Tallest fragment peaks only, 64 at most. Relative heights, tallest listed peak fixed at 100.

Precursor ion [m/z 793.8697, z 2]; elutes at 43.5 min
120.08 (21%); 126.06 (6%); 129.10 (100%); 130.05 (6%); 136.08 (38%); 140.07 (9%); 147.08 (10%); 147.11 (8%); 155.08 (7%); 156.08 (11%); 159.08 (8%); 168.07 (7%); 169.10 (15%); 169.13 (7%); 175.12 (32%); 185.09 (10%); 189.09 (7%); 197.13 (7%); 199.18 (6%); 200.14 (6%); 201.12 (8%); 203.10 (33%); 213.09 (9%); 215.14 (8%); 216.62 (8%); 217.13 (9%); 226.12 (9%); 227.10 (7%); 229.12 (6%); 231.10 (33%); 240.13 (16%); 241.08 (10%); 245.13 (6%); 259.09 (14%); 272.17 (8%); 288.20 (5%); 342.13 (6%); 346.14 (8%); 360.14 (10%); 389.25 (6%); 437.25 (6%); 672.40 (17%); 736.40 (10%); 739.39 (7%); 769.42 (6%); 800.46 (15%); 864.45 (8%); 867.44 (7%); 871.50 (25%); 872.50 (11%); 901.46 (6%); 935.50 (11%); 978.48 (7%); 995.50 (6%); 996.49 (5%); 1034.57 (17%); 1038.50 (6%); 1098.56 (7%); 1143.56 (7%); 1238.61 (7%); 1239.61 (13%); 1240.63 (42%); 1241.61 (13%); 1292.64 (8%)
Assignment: TEEEYAQSM[Oxidation]LTLR (prob. 99%)
Elemental formula: C66H107N17O26S | Precursor mass error: -2.9 ppm | Intensity explained: 34% | Bond coverage: 9 of 12 | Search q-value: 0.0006 | Neutral mass: 1585.725 Da | Residues whose order the peaks leave open: T1-E2, S8-L10
Identified fragments: 136.08 is Y immonium, 175.12 is y1, 203.10 is a2, 213.09 is b2-H2O, 231.10 is b2, 288.20 is y2, 342.13 is b3-H2O, 360.14 is b3, 389.25 is y3, 672.40 is y6-CH4SO, 736.40 is y6, 864.45 is y7, 871.50 is y8-CH4SO, 935.50 is y8, 1034.57 is y9-CH4SO, 1098.56 is y9, 1292.64 is y11-CH4SO

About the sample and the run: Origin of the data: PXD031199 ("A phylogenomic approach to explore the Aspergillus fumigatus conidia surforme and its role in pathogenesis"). Recorded for this sample: material: conidial surface peptides (trypsin shaving); medium: potato dextrose agar. Digestion enzyme: trypsin. Spectrometer: Q Exactive HF.